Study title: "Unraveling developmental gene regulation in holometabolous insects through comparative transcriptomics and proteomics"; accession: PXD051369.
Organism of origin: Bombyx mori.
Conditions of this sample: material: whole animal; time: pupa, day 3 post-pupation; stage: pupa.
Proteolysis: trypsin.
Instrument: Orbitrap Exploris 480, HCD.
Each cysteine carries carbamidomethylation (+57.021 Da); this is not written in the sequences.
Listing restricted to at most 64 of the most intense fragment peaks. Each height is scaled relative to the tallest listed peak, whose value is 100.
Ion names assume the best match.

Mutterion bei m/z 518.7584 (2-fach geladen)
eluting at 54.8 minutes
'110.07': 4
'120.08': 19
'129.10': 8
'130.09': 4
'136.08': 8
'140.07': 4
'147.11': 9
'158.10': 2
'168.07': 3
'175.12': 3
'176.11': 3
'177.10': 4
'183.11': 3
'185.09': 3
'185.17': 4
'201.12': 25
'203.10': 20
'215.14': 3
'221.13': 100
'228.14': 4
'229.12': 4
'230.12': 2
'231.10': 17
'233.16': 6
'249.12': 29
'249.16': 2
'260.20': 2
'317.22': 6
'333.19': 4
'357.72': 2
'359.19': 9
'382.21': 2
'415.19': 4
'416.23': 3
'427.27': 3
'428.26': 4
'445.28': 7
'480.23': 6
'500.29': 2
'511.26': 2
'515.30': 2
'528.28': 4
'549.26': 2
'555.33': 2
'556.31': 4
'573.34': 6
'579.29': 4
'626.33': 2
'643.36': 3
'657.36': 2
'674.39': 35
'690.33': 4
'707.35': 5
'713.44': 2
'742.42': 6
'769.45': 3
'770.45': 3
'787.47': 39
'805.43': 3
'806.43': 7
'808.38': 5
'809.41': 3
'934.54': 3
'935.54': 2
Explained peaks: 147.11 is y1; 333.19 is y2; 480.23 is y3; 579.29 is y4; 707.35 is y5; 806.43 is y6; 231.10 is b2; 129.10 is y1-H2O; 130.09 is y1-NH3; 416.23 is y3-CH4SO; 515.30 is y4-CH4SO; 643.36 is y5-CH4SO; 690.33 is y5-NH3; 742.42 is y6-CH4SO; 203.10 is a2
Best candidate: TEVQVM[Oxidation]WK
ID confidence: 0.90
PTMs: oxidation on M6
Formula: C46H73N11O14S
Explained intensity: 21%
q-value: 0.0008
Residues whose order the peaks leave open: T1-E2